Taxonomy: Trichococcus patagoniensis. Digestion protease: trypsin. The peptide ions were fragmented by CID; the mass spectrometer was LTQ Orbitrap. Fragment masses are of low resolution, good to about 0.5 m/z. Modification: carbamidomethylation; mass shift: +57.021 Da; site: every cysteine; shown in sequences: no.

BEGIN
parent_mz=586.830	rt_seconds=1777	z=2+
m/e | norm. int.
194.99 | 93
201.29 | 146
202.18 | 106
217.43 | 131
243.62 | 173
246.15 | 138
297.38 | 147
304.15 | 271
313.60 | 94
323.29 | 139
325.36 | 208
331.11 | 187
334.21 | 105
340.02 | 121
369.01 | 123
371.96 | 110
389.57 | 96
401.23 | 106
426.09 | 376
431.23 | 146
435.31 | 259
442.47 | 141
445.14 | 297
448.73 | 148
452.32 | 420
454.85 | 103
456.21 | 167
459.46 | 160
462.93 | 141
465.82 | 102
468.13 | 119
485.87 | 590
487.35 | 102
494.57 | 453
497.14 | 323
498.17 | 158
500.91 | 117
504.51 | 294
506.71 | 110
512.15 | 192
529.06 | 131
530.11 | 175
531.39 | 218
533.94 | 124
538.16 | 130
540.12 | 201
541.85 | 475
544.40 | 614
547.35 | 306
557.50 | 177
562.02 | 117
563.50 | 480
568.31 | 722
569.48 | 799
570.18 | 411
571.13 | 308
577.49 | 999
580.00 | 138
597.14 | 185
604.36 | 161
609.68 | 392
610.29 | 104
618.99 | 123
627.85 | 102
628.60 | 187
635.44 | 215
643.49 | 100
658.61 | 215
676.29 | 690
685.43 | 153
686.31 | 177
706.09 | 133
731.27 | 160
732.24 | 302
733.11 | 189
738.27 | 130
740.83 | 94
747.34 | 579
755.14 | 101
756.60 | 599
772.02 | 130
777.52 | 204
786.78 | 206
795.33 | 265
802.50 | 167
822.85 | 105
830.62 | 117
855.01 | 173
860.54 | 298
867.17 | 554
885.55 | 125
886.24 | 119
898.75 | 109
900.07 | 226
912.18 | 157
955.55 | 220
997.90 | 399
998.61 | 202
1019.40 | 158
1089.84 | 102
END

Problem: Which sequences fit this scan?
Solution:
1) LAQLAIQEMR, 99%

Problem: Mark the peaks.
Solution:
  426.09 b4
  435.31 y3
  497.14 b5
  563.50 y4
  577.49 precursor-H2O^2+
  610.29 b6
  676.29 y5
  738.27 b7
  747.34 y6
  860.54 y7
  998.61 b9

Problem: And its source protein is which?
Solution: NH(3)-dependent NAD(+) synthetase (nadE, A0A2T5IMI2), residues 60 to 69.

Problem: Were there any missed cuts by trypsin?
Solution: No, none.

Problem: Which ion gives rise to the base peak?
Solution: The ion at m/z 577.49 is precursor-H2O^2+, corresponding to the whole peptide after loss of water.